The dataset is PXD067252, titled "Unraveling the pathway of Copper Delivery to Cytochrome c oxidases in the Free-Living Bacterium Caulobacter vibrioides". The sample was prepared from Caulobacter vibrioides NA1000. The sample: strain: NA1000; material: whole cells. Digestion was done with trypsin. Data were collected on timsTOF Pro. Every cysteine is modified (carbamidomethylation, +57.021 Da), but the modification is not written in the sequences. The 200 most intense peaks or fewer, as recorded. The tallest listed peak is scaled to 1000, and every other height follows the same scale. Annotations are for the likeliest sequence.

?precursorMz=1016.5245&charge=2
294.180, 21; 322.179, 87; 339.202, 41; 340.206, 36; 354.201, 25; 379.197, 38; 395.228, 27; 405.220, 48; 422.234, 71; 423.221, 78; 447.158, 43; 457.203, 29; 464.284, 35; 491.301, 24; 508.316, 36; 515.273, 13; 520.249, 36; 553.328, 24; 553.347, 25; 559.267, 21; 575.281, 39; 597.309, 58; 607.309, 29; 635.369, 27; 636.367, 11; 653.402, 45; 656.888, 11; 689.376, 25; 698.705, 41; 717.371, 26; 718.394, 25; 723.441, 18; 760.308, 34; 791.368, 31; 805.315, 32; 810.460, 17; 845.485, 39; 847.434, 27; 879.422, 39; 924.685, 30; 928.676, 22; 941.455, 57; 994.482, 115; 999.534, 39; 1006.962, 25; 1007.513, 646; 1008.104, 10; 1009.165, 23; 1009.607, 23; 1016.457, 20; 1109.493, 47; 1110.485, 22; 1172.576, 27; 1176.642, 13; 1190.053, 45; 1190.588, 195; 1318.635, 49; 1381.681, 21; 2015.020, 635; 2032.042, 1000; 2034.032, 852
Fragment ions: 1007.513 prec-18^2, 322.179 b3-17, 423.221 b4-17, 422.234 b4-18, 1109.493 y10, 339.202 b3, 879.422 y8, 520.249 y4, 635.369 b6-17, 847.434 y16^2, 553.328 b5, 723.441 b7, 810.460 b8, 636.367 b6-17 isotope
Best match: QPITLVASLDDSKGSVDMR
Assignment confidence: fairly high, 90%
PTMs: none
Mass error: +1.9 ppm
Matched intensity: 22%
Cleavages seen: 7 of 18
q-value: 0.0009
Source protein: Thioredoxin reductase (CCNA_03013, A0A0H3CAI8)
Location: 19-37
Order not shown by the fragments: Q1-I3, T4-L5, V6-A7, S12-S15, V16-R19